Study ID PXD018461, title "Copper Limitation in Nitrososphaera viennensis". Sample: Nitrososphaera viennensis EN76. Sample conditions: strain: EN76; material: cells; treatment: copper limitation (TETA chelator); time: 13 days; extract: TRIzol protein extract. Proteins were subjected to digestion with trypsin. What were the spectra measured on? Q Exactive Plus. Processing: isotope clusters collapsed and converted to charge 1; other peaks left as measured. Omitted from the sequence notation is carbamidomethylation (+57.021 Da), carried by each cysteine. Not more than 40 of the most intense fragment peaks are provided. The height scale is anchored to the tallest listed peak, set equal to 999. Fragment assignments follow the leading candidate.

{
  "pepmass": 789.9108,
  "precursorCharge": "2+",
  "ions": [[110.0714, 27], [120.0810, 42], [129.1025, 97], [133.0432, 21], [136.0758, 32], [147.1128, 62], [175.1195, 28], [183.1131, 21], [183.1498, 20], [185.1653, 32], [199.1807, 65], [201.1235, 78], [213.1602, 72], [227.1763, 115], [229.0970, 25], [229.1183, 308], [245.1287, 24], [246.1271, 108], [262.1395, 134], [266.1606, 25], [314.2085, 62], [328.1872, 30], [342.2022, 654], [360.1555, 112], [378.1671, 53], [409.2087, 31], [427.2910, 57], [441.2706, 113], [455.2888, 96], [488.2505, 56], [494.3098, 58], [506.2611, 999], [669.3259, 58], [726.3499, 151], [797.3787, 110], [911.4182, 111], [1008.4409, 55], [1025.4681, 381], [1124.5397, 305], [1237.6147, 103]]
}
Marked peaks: 120.0810 immonium F, 129.1025 y1-H2O, 136.0758 immonium Y, 147.1128 y1, 185.1653 int LV-CO, 199.1807 int IL-CO, 201.1235 a2, 213.1602 int LV, 227.1763 int IL, 229.1183 b2, 245.1287 int PF, 262.1395 y2, 314.2085 a3, 342.2022 b3, 360.1555 int PFD, 409.2087 y3, 427.2910 a4, 441.2706 int DILV, 455.2888 b4, 488.2505 y4-H2O, 506.2611 y4, 669.3259 y5, 726.3499 y6, 797.3787 y7, 911.4182 y8, 1008.4409 y9-NH3, 1025.4681 y9, 1124.5397 y10, 1237.6147 y11
Sequences that fit:
1. IDILVNNAGYPFDK, probability 0.99
Elemental formula: C73H111N17O22; Calculated mass: 1577.8090 Da; Matched intensity: 92%; Bond coverage: 12 of 13; From protein: 3-oxoacyl-(Acyl-carrier-protein) reductase (fabG1, A0A060HN26); Protein's organism: Nitrososphaera viennensis; Measured neutral mass: 1577.807 Da; Stretches of unproven order: I1-D2